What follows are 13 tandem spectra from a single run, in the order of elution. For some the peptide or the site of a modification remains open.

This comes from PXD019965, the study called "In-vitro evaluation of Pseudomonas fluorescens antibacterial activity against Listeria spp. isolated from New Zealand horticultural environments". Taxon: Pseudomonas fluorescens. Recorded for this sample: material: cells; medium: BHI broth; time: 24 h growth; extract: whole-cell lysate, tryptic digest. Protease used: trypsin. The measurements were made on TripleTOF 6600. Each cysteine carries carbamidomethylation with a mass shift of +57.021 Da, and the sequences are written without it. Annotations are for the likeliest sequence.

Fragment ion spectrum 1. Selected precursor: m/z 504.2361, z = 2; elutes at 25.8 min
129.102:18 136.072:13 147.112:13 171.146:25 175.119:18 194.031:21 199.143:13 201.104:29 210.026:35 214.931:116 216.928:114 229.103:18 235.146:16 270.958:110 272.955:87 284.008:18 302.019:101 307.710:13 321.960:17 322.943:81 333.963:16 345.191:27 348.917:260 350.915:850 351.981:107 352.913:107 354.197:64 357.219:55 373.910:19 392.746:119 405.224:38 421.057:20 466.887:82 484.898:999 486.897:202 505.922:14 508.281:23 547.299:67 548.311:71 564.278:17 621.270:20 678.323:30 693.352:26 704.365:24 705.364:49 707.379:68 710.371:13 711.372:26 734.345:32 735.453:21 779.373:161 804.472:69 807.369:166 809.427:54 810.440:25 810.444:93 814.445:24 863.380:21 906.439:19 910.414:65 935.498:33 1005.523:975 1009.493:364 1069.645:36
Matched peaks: 147.11 (y1), 564.28 (y6), 779.37 (y8), 910.41 (y9), 229.10 (b2), 129.10 (y1-H2O), 201.10 (a2)
Candidate peptides:
1. PMSQGSAAMK	0.90
Backbone bonds with an ion: 4 of 9
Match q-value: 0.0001
Order not fixed by the main ion series: S3-Q4, G5-M9

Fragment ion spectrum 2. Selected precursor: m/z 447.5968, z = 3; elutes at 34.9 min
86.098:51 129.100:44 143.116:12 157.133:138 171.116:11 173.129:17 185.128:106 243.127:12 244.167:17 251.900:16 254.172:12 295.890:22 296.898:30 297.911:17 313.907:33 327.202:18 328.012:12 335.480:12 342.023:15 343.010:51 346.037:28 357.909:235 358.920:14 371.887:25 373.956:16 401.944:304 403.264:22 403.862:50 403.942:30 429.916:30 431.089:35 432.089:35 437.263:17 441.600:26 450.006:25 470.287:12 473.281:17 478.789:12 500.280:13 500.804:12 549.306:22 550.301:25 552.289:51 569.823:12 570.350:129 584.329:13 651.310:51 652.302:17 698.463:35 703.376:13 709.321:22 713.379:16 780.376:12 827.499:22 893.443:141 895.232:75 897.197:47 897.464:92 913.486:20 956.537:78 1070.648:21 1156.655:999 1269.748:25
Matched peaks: 244.17 (y2), 570.35 (y5), 698.46 (y6), 827.50 (y7), 956.54 (y8), 1156.66 (y10), 1269.75 (y11), 185.13 (b2), 549.31 (b10^2), 327.20 (y3-H2O), 569.82 (y10-H2O^2), 157.13 (a2), 441.60 (prec-H2O^3), 86.10 (imm(L/I))
Candidate peptides:
1. ALSIEEKPKTPK	0.99
Backbone bonds with an ion: 7 of 11
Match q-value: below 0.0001
Order not fixed by the main ion series: S3-I4, P8-T10, P11-K12

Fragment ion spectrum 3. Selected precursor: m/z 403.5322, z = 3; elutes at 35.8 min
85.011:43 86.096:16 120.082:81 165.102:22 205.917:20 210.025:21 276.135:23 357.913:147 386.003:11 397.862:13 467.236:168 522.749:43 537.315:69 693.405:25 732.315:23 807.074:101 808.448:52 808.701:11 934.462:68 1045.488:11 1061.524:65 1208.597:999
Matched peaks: 467.24 (y7^2), 1061.52 (y8), 276.14 (b2), 522.75 (y8-NH3^2), 732.32 (b6-NH3), 397.86 (prec-NH3^3), 86.10 (imm(L/I)), 120.08 (imm(F))
Candidate peptides:
1. FQAICERER	0.90
Backbone bonds with an ion: 2 of 8
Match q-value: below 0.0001
Order not fixed by the main ion series: A3-R9

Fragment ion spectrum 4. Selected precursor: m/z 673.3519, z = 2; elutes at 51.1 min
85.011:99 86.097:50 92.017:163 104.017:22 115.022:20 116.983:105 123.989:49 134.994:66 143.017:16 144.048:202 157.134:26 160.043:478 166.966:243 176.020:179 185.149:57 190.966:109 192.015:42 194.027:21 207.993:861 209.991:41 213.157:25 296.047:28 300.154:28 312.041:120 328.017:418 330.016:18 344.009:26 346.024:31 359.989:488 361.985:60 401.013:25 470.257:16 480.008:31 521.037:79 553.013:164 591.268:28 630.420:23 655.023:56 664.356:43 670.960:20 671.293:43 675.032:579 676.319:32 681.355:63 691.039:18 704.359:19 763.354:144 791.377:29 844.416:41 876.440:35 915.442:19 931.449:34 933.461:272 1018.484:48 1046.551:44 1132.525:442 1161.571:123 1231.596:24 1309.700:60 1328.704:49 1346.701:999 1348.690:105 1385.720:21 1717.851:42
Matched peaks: 676.32 (y5), 763.35 (y6), 876.44 (y7), 933.46 (y8), 1046.55 (y9), 1161.57 (y10), 300.15 (b3), 470.26 (b5), 915.44 (y8-H2O), 157.13 (a2), 86.10 (imm(L/I))
Candidate peptides:
1. AIDIGISEEDRK	0.90
Backbone bonds with an ion: 6 of 11
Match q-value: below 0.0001
Order not fixed by the main ion series: A1-I2, E8-K12

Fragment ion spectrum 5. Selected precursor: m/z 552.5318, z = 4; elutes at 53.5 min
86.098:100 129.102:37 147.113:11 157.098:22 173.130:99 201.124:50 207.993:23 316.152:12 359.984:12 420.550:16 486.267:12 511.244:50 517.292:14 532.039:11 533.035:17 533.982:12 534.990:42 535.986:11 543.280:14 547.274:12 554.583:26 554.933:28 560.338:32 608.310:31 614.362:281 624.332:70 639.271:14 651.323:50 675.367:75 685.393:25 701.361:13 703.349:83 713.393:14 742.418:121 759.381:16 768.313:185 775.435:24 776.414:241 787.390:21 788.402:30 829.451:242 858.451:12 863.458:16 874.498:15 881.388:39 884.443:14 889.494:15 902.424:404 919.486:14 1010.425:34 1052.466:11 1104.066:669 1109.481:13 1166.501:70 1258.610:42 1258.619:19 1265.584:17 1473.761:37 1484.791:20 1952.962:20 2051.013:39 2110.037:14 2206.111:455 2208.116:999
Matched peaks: 147.11 (y1), 614.36 (y5), 685.39 (y6), 742.42 (y7), 829.45 (y8), 608.31 (y19^3), 651.32 (y20^3), 2051.01 (y21), 703.35 (y22^3), 157.10 (b2), 1265.58 (b14), 624.33 (b7-H2O), 129.10 (a2), 86.10 (imm(L/I))
Candidate peptides:
1. VGVEGLSHGDEAGGLSGAPVRDK	0.90
Backbone bonds with an ion: 10 of 22
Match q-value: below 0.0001
Order not fixed by the main ion series: G5-G14, P19-D22

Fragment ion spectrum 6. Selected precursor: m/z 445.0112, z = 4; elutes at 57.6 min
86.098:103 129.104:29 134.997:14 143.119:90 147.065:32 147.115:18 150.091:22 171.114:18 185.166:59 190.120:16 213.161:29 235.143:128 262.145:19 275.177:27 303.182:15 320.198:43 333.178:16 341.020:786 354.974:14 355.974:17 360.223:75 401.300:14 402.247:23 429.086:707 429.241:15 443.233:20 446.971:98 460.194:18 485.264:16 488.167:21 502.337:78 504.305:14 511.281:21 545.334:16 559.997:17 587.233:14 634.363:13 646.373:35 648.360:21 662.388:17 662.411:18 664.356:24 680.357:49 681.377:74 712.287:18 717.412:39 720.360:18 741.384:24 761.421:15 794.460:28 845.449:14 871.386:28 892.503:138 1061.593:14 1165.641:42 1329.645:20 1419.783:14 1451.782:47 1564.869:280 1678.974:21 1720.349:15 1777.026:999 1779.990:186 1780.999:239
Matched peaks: 147.12 (y1), 262.15 (y2), 333.18 (y3), 545.33 (y5), 646.37 (y6), 717.41 (y7), 1061.59 (y10), 1451.78 (y14), 1564.87 (y15), 560.00 (y16^3), 213.16 (b2), 402.25 (b8^2), 129.10 (y1-H2O), 429.24 (y4-NH3), 185.17 (a2), 1777.03 (prec), 86.10 (imm(L/I))
Candidate peptides:
1. VLLGPHVSEKATVLADK	0.90
Backbone bonds with an ion: 11 of 16
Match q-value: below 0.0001
Order not fixed by the main ion series: G4-V7, E9-K10, V13-L14

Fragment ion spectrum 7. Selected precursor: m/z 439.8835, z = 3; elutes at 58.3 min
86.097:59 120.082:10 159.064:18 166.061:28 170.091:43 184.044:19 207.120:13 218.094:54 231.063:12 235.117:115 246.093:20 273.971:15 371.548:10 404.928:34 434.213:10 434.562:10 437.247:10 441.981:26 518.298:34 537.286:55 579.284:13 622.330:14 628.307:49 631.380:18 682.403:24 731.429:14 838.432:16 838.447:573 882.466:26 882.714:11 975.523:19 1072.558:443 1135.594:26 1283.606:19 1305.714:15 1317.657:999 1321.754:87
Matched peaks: 628.31 (y5), 838.45 (y7), 975.52 (y8), 1072.56 (y9), 246.09 (b2), 218.09 (a2), 434.21 (prec-NH3^3), 235.12 (int. PH), 86.10 (imm(L/I)), 120.08 (imm(F))
Candidate peptides:
1. NMPHPIGFNYK	0.90
Backbone bonds with an ion: 4 of 10
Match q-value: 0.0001
Order not fixed by the main ion series: N1-M2, P5-I6, G7-K11

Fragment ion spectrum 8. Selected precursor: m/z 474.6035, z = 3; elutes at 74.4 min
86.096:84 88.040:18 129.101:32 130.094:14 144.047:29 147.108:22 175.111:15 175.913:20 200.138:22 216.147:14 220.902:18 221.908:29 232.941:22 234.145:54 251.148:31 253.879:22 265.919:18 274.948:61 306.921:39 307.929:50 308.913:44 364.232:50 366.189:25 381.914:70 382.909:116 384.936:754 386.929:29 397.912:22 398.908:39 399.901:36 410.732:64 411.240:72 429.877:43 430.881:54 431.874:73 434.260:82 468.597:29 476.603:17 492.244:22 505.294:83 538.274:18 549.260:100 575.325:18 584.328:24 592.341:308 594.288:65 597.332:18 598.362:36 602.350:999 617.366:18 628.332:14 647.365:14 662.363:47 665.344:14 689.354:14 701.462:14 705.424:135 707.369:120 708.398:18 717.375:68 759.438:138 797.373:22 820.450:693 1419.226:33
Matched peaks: 234.15 (y2), 434.26 (y4), 505.29 (y5), 602.35 (y6), 717.38 (y7), 364.23 (b3), 592.34 (b5), 705.42 (b6), 820.45 (b7), 410.73 (b7^2), 129.10 (y1-H2O), 584.33 (y6-H2O), 468.60 (prec-H2O^3), 251.15 (int. IH), 86.10 (imm(L/I))
Candidate peptides:
1. IIHIDIDPASISK	0.99
Backbone bonds with an ion: 7 of 12
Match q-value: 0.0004
Order not fixed by the main ion series: I1-H3, I4-D5, S10-I11, S12-K13

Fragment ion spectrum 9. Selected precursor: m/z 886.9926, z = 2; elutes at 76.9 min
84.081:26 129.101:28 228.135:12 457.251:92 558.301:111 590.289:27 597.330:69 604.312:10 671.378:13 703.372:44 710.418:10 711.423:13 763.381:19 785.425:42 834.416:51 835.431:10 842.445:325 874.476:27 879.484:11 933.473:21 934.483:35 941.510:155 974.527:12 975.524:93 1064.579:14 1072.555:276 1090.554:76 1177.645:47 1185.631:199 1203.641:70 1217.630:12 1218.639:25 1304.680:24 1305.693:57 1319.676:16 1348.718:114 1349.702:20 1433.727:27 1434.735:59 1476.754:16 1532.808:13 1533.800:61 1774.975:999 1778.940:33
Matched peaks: 597.33 (y5), 710.42 (y6), 974.53 (y8), 1185.63 (y10-NH3), 84.08 (imm(K-NH3))
Candidate peptides:
1. KLVETLDTYIPEPVR	0.60

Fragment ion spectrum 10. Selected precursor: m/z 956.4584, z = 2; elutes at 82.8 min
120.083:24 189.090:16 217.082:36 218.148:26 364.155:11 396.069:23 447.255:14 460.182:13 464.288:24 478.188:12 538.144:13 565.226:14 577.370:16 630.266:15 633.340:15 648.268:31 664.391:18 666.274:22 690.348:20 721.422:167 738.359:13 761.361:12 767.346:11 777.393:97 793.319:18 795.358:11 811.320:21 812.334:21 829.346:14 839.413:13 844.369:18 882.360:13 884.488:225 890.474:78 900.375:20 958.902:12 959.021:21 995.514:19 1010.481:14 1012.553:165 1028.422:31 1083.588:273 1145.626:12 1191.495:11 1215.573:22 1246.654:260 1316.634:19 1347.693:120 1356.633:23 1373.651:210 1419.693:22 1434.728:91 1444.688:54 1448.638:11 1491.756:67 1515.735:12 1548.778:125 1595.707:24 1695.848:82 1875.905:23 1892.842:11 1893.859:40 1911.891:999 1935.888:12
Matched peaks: 218.15 (y2), 464.29 (y4), 577.37 (y5), 664.39 (y6), 721.42 (y7), 884.49 (y8), 1012.55 (y9), 1083.59 (y10), 1246.65 (y11), 1347.69 (y12), 1434.73 (y13), 1491.76 (y14), 1548.78 (y15), 1695.85 (y16), 217.08 (b2), 364.16 (b3), 478.19 (b5), 565.23 (b6), 666.27 (b7), 829.35 (b8), 900.38 (b9), 1028.42 (b10), 1191.50 (b11), 1448.64 (b14), 1595.71 (b15), 447.26 (y4-NH3), 995.51 (y9-NH3), 839.41 (y16-H2O^2), 460.18 (b5-H2O), 648.27 (b7-H2O), 811.32 (b8-H2O), 882.36 (b9-H2O), 189.09 (a2), 120.08 (imm(F))
Candidate peptides:
1. SEFGGSTYAQYGSLFVAK	0.99
Backbone bonds with an ion: 15 of 17
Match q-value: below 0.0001
Order not fixed by the main ion series: S1-E2, A17-K18

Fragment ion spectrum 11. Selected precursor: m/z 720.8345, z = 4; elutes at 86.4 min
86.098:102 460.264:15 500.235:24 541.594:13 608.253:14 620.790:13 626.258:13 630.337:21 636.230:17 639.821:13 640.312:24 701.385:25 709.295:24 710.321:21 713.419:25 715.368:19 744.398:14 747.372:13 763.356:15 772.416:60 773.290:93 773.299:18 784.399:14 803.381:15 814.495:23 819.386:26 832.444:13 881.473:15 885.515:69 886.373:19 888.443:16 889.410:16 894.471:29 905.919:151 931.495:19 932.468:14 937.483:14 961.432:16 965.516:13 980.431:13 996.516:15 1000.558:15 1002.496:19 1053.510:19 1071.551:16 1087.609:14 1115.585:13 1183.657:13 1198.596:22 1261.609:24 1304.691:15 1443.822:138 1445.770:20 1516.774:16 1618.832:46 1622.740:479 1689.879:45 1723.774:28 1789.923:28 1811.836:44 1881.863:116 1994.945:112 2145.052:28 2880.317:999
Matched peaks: 460.26 (y3), 639.82 (y11^2), 763.36 (y13^2), 1622.74 (y14), 541.59 (y14^3), 1723.77 (y15), 905.92 (y16^2), 1881.86 (y17), 1994.95 (y18), 636.23 (b5), 773.29 (b6), 886.37 (b7), 500.24 (b8^2), 980.43 (y8-NH3), 1261.61 (y11-NH3), 709.30 (b6-CH4SO), 620.79 (b11-H2O^2), 2880.32 (prec), 626.26 (int. PEDFH), 86.10 (imm(L/I))
Candidate peptides:
1. M(ox)PEDFHILASTPSCPIAGMFSDERR	0.90
Backbone bonds with an ion: 10 of 24
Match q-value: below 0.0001
Order not fixed by the main ion series: M1-F5, S13-C14, P15-D22, E23-R25

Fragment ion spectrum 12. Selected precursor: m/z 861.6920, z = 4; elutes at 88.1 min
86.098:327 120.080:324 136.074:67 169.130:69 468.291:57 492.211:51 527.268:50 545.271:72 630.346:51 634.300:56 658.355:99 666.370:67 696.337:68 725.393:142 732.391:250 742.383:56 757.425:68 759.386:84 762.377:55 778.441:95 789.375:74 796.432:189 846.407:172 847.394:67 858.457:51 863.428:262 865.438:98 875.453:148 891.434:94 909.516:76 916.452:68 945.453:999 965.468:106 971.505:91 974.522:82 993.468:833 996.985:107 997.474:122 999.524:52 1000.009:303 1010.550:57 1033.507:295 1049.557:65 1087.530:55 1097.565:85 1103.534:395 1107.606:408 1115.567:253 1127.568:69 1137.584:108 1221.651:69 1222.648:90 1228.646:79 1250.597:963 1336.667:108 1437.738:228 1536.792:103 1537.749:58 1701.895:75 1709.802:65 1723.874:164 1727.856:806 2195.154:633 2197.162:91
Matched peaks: 468.29 (y4), 725.39 (y6), 796.43 (y7), 909.52 (y8), 1010.55 (y9), 1107.61 (y10), 1221.65 (y11), 1336.67 (y12), 1437.74 (y13), 1536.79 (y14), 999.52 (y19^2), 1097.57 (y21^2), 1103.53 (b11), 1250.60 (b12), 545.27 (int. PVGGSF), 86.10 (imm(L/I)), 120.08 (imm(F)), 136.07 (imm(Y)), 1222.65 (y11 isotope)
Candidate peptides:
1. SGIPEAKEYAGFPVGGSFLVTDNPTIAEQHLAK	0.90
Backbone bonds with an ion: 13 of 32
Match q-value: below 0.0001
Order not fixed by the main ion series: S1-G11, P13-V14, G15-L19, E28-Q29, H30-K33

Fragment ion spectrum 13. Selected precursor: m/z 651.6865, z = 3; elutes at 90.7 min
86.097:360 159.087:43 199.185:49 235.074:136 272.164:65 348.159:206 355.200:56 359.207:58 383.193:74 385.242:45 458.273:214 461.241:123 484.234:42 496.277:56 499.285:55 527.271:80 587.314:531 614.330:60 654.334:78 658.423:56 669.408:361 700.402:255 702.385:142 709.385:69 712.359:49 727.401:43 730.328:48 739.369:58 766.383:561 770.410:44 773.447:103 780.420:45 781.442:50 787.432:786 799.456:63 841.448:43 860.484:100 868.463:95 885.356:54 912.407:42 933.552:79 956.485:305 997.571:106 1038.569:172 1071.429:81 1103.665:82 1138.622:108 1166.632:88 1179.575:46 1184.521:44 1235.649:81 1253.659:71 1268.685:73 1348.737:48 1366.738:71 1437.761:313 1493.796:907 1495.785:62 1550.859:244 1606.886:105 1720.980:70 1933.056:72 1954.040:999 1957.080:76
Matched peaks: 359.21 (y3), 458.27 (y4), 587.31 (y5), 700.40 (y6), 787.43 (y7), 997.57 (y9), 499.29 (y9^2), 614.33 (b6), 841.45 (b8), 956.49 (b9), 1166.63 (b11), 1253.66 (b12), 1366.74 (b13), 1495.79 (b14), 770.41 (y7-NH3), 1235.65 (b12-H2O), 1348.74 (b13-H2O), 86.10 (imm(L/I))
Candidate peptides:
1. LLAGQMLNDPLSIEVSPR	0.90
Backbone bonds with an ion: 8 of 17
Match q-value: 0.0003
Order not fixed by the main ion series: L1-M6, L7-N8, P10-L11, S16-R18